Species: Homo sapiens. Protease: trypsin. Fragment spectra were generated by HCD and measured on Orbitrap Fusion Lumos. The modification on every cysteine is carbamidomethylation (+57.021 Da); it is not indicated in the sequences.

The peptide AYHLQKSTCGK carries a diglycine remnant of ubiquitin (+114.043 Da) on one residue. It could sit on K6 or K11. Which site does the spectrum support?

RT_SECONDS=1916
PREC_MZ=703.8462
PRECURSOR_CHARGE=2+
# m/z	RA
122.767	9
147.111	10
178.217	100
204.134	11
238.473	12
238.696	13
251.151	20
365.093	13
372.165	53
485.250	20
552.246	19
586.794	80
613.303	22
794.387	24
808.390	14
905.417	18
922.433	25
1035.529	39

What is seen for y1 at 147.111, y2 at 204.134 and y5 at 552.246 fits K6 and does not fit K11. Modified at K6: AYHLQK[GG]STCGK.

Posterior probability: 99%
Marked peaks: 147.111: y1, 204.134: y2, 251.151: internal HL, 372.165: b3, 485.250: b4, 552.246: y5, 586.794: y9++, 613.303: b5, 794.387: y6, 905.417: y7-NH3, 922.433: y7, 1035.529: y8